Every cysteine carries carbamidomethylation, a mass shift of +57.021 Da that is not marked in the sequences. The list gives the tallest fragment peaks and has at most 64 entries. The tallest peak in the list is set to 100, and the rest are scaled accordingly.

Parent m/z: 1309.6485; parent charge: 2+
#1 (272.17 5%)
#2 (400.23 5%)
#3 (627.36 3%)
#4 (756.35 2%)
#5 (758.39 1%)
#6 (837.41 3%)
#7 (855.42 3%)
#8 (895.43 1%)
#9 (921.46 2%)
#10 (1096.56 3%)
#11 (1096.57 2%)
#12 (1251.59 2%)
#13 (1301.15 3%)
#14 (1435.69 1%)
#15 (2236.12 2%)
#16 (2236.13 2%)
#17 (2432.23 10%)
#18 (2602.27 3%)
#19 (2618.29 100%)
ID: DAPVGTNTVGAISAINDTYMNLQPR - 0.99
Chemical formula: C111H180N32O39S; Calculated mass: 2617.2806 Da; Matched intensity: 95%; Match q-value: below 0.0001; From protein: TonB-dependent outer membrane receptor (CCNA_01034, A0A0H3C8G9); Measured neutral mass: 2617.282 Da; Residues whose order the peaks leave open: D1-A2, P3-V4, G5-T8, G10-I12, A14-I15, N16-T18, N21-L22, P24-R25
Matched peaks:
#1 (272.17 5%) y2
#2 (400.23 5%) y3
#3 (627.36 3%) y5
#4 (756.35 2%) b8
#5 (758.39 1%) y6
#6 (837.41 3%) b9-18
#7 (855.42 3%) b9
#8 (895.43 1%) b10-17
#9 (921.46 2%) y7
#10 (1096.56 3%) ?
#11 (1096.57 2%) b12
#12 (1251.59 2%) y10
#13 (1301.15 3%) parent-17^2
#14 (1435.69 1%) y12
#15 (2236.12 2%) y21
#16 (2236.13 2%) ?
#17 (2432.23 10%) y23
#18 (2602.27 3%) ?
#19 (2618.29 100%) parent

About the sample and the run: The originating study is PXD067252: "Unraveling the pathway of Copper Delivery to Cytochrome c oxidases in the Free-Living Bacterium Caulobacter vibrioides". Sample species: Caulobacter vibrioides NA1000. Digestion: trypsin. Spectrometer: timsTOF Pro.